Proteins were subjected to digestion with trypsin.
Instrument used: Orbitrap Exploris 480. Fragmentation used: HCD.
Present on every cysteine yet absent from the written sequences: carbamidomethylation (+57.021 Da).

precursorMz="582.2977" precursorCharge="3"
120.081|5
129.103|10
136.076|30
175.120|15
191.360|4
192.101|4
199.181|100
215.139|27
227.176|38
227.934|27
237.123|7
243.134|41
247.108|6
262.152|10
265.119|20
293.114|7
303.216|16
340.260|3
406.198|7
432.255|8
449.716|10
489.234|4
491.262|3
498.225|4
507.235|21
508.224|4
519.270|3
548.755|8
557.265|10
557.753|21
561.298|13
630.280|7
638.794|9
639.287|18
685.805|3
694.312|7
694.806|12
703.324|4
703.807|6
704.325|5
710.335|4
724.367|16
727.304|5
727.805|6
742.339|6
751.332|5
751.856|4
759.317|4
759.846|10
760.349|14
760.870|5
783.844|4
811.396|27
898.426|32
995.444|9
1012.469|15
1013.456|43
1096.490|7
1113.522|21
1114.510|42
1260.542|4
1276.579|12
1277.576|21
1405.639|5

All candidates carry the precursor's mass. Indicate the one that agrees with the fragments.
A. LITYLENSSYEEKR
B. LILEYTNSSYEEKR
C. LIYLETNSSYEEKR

Option B. The counts of b and y ions that match are 12 for A, 19 for B and 14 for C.

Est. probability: 0.99
Labelled peaks: a2 199.18, LE internal 243.13, b2 227.18, y7 898.43, immonium Y 136.08, y6 811.40, LE-CO internal 215.14, y9 1113.52, YT internal 265.12, y5 724.37, y2 303.22, y1 175.12, y8 1012.47, y12^2 13C 760.35, y4 561.30, y10 1276.58, y11-NH3^2 694.81, y12^2 759.85, y7^2 449.72, y9^2 557.27, y10^2 638.79, y8-NH3 995.44, y3 432.26, y9-NH3^2 548.76, YT-CO internal 237.12, y6^2 406.20, y9-NH3 1096.49, y10-NH3^2 630.28, EY internal 293.11, y11-H2O^2 694.31, YT-H2O internal 247.11, y12-NH3^2 751.33, y11 1405.64, y8-NH3^2 498.23, y11^2 703.32, b3 340.26